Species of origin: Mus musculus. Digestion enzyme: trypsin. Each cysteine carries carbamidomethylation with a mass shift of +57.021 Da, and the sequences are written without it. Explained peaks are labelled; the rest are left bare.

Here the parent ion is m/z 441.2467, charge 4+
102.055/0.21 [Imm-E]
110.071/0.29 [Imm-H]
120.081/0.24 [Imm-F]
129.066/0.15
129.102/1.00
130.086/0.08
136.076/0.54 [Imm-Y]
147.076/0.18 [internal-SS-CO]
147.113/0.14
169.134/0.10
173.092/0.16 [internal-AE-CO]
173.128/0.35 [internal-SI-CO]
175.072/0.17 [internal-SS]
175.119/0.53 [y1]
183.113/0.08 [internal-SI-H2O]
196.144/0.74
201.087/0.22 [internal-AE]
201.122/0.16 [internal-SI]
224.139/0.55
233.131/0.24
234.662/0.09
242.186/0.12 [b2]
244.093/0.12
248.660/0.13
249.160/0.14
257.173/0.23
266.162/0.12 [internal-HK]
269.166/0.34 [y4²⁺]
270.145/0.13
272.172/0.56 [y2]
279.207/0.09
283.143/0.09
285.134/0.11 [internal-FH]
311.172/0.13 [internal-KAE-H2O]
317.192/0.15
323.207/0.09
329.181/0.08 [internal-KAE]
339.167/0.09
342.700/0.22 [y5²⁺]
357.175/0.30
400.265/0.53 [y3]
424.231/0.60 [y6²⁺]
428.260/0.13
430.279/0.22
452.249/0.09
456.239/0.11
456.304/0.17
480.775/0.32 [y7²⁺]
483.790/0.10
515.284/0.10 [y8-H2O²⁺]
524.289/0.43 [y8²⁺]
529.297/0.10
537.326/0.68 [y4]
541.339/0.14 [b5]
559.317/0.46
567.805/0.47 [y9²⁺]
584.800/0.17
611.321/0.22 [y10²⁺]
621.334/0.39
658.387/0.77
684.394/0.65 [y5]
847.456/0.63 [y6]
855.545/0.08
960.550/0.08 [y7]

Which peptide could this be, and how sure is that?
LKAEVSSSIYFHKPR
Assignment confidence: 0.99

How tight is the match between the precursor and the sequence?
Expected m/z 441.2466; deviation +0.2 ppm.

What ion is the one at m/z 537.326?
The peak at m/z 537.326 belongs to y4, i.e. the last 4 residues (HKPR), charge 1+.

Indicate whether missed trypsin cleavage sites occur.
Cleavage did not occur after K2; the total is 1.

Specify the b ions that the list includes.
b2 and b5.